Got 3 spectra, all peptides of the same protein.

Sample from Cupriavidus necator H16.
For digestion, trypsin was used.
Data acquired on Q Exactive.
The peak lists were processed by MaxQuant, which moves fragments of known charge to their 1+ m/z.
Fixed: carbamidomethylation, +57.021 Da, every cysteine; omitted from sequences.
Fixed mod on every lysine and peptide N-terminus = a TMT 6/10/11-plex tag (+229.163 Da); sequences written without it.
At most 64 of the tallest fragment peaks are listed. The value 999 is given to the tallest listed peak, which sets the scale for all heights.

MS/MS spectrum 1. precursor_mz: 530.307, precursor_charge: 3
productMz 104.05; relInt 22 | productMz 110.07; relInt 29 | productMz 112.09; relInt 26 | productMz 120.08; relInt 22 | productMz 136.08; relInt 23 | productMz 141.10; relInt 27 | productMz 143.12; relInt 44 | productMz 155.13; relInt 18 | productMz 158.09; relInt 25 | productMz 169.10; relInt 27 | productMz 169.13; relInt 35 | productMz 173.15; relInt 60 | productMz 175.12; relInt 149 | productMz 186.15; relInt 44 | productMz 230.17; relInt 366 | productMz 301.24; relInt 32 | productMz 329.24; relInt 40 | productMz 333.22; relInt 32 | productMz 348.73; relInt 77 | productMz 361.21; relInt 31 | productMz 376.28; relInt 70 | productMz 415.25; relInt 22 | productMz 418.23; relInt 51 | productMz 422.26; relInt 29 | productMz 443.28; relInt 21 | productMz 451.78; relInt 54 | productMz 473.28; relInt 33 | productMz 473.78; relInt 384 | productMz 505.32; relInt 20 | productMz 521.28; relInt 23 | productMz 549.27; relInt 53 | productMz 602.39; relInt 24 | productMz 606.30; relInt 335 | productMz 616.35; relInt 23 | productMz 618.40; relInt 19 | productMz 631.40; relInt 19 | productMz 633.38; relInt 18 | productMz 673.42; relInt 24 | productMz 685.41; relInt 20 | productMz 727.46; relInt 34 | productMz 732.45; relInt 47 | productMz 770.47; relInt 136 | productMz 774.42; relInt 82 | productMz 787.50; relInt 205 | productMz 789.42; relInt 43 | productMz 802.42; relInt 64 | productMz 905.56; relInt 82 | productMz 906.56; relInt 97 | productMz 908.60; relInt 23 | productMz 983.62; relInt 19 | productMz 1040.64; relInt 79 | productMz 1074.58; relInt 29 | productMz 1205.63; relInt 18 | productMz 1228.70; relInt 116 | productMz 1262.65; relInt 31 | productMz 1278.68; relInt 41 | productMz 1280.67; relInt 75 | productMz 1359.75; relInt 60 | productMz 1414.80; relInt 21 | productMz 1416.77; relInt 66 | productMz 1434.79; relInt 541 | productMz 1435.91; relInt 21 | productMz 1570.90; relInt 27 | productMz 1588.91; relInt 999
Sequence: MGMGPVPASKR - near certain, 99%
Ion assignments: 104.05 [immonium M] | 112.09 [immonium R-NH3] | 158.09 [y_1-NH3+] | 175.12 [y_1+] | 230.17 [tag ion] | 333.22 [a_1+] | 361.21 [b_1+] | 418.23 [b_2+] | 521.28 [a_3+] | 549.27 [b_3+] | 602.39 [y_3-NH3+] | 606.30 [b_4+] | 673.42 [y_4-NH3+] | 770.47 [y_5-NH3+] | 774.42 [a_6+] | 787.50 [y_5+] | 802.42 [b_6+] | 983.62 [y_7+] | 1040.64 [y_8+] | 1228.70 [y_10+] | 1414.80 [b_10+] | 1588.91 [p+]

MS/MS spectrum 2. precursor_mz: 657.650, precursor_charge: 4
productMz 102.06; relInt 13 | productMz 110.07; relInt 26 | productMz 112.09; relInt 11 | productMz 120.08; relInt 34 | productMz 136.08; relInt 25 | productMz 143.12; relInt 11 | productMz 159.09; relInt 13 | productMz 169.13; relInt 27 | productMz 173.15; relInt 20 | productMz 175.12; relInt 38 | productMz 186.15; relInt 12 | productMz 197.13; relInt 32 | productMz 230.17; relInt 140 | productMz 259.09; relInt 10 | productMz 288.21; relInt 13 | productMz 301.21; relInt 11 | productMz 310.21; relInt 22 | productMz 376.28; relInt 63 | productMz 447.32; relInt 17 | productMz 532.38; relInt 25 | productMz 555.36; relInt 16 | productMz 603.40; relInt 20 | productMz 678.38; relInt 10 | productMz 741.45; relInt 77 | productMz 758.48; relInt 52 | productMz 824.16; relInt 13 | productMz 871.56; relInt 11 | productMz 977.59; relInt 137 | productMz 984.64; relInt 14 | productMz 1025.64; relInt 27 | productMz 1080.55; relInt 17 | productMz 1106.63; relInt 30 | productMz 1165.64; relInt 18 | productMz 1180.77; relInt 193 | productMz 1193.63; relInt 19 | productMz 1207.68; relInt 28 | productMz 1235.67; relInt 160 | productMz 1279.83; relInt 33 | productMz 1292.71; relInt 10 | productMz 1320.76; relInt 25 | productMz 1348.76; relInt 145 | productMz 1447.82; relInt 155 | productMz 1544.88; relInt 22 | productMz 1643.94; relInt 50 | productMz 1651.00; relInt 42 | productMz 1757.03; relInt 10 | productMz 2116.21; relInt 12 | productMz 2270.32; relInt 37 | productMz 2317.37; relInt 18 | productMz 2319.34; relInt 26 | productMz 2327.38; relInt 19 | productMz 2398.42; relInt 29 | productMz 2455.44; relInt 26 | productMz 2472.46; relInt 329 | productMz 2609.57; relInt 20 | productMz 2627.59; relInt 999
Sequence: AGKFDEEIVPVLIPQ[+0.9840]RK - very likely, 95%
Ion assignments: 102.06 [immonium E] | 112.09 [immonium R-NH3] | 120.08 [immonium F] | 230.17 [tag ion] | 301.21 [b_1+] | 310.21 [internal IVP] | 376.28 [y_1+] | 532.38 [y_2+] | 741.45 [y_4-NH3+] | 758.48 [y_4+] | 871.56 [y_5+] | 977.59 [b_5+] | 984.64 [y_6+] | 1106.63 [b_6+] | 1180.77 [y_8+] | 1207.68 [a_7+] | 1235.67 [b_7+] | 1279.83 [y_9+] | 1320.76 [a_8+] | 1348.76 [b_8+] | 1447.82 [b_9+] | 1544.88 [b_10+] | 1643.94 [b_11+] | 1651.00 [y_12+] | 1757.03 [b_12+] | 2327.38 [y_16+] | 2627.59 [p+]

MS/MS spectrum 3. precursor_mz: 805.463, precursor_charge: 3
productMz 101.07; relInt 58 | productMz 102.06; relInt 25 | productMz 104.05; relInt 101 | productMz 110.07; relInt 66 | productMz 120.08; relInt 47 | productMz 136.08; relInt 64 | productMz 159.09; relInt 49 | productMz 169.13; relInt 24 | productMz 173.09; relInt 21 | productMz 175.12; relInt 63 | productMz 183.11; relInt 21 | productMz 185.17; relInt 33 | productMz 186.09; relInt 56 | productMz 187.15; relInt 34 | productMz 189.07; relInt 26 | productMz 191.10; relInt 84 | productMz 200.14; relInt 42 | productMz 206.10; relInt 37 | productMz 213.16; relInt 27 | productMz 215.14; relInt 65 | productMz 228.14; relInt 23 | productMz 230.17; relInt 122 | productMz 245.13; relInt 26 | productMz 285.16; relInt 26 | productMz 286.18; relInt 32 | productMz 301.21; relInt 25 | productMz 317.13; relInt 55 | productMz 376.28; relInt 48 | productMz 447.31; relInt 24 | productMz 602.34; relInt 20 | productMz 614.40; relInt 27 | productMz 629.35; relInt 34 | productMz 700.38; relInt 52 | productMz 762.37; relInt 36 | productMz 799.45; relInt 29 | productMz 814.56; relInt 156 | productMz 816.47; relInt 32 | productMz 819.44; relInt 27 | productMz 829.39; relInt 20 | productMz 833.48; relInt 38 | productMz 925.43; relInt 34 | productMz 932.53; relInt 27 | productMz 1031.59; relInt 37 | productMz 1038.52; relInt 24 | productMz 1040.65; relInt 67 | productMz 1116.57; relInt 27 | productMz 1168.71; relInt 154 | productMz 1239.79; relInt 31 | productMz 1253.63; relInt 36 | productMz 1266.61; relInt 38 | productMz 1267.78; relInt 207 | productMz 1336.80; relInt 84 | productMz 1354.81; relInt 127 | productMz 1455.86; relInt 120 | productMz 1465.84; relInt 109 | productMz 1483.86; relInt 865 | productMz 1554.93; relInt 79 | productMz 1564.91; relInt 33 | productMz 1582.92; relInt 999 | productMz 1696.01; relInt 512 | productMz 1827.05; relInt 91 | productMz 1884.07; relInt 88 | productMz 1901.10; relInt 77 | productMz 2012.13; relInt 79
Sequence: AGVKPEQVSEVIMGQVLTA - near certain, 99%
Ion assignments: 101.07 [immonium Q] | 102.06 [immonium E] | 104.05 [immonium M] | 173.09 [y_2-H2O+] | 185.17 [internal VI-CO] | 186.09 [internal GQ] | 187.15 [internal LT-CO] | 189.07 [internal MG] | 191.10 [y_2+] | 200.14 [internal QV-CO] | 213.16 [internal VI] | 215.14 [internal LT] | 228.14 [internal QV] | 230.17 [tag ion] | 245.13 [internal IM] | 285.16 [internal GQV] | 286.18 [y_3-H2O+] | 301.21 [b_1+] | 317.13 [internal MGQ] | 814.56 [b_4+] | 1040.65 [b_6+] | 1168.71 [b_7+] | 1239.79 [a_8+] | 1267.78 [b_8+] | 1336.80 [b_9-H2O+] | 1354.81 [b_9+] | 1455.86 [a_10+] | 1465.84 [b_10-H2O+] | 1483.86 [b_10+] | 1554.93 [a_11+] | 1564.91 [b_11-H2O+] | 1582.92 [b_11+] | 1696.01 [b_12+] | 1827.05 [b_13+] | 1884.07 [b_14+] | 2012.13 [b_15+]

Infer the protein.
Acetyl-CoA acetyltransferase (phaA, P14611).

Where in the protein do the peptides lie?
AGVKPEQVSEVIMGQVLTA (41-59), AGKFDEEIVPVLIPQRK (192-208), MGMGPVPASKR (289-299).

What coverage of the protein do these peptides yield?
Coverage 12% (47/393 residues).